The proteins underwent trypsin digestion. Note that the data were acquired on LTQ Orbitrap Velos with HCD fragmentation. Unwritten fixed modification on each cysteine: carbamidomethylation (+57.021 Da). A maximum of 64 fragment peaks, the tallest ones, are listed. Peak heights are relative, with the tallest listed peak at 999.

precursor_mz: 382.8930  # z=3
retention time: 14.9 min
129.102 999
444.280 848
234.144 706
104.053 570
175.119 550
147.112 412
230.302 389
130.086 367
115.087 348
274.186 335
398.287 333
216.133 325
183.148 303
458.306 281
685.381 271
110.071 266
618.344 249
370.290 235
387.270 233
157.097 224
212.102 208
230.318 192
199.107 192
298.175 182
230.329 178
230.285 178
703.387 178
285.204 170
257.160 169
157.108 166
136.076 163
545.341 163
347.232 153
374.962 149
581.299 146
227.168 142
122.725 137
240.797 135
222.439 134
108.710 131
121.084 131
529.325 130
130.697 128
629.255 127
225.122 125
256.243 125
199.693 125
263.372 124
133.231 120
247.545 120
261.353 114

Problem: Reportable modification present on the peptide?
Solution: No.

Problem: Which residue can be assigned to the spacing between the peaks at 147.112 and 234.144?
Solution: The step is 87.032; serine (S) has residue mass 87.032 and matches it.

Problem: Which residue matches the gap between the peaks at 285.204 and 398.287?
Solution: The residue matching the gap of 113.083 is leucine or isoleucine (L/I), residue mass 113.084.

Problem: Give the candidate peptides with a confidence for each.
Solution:
1. RKIMSSPLSK | 0.99

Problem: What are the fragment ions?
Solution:
| m/z | ion |
|---|---|
| 104.05 | imm M |
| 129.10 | y1-H2O+ |
| 130.09 | y1-NH3+ |
| 147.11 | y1+ |
| 216.13 | y2-H2O+ |
| 234.14 | y2+ |
| 285.20 | b2+ |
| 298.18 | SPL internal |
| 347.23 | y3+ |
| 370.29 | a3+ |
| 398.29 | b3+ |
| 444.28 | y4+ |
| 529.33 | b4+ |
| 618.34 | y6+ |
| 685.38 | b6-H2O+ |
| 703.39 | b6+ |

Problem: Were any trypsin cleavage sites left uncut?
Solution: Missed cleavage count: 2; located after R1 and K2.

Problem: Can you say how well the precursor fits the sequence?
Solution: The calculated m/z equals 382.8936; accordingly, the error equals -1.6 ppm.

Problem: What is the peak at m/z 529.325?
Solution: You are looking at b4+ at m/z 529.325, which corresponds to the first 4 residues (RKIM), charge 1+.